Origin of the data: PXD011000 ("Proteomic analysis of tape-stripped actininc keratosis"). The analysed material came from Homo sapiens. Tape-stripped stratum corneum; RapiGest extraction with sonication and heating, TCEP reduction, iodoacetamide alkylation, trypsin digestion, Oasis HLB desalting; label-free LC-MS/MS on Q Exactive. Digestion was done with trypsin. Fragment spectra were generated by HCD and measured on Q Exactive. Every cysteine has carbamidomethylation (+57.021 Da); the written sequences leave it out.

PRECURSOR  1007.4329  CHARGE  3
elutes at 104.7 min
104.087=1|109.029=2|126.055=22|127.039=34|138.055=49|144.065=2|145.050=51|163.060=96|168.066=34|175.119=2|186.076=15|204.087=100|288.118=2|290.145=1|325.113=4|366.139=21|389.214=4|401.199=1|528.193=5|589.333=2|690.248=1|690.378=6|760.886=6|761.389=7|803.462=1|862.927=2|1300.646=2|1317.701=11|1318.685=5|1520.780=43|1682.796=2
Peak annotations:
* 138.055 = HexNAc fragment
* 144.065 = HexNAc fragment
* 168.066 = HexNAc-2H2O
* 175.119 = y1
* 186.076 = HexNAc-H2O
* 204.087 = HexNAc
* 288.118 = b3
* 290.145 = y2
* 366.139 = HexHexNAc
* 389.214 = y3
* 401.199 = b4
* 528.193 = Hex2HexNAc
* 589.333 = y5
* 690.378 = y6
* 760.886 = Y1++
* 761.389 = Y1++ 13C
* 803.462 = y7
* 1317.701 = Y0
* 1520.780 = Y1
Peptide call: TGEIN(+1702.58)ITSIVDR [probable]
PTMs: an N-glycan of composition HexNAc2Hex8 on N5
Elemental formula: C119H202N18O71
Calculated monoisotopic mass: 3019.2749 Da
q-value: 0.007
From protein: Desmoglein-1 (DSG1, Q02413)
Neutral mass: 3019.277 Da
Order taken from the database: T1-E3, S8-I9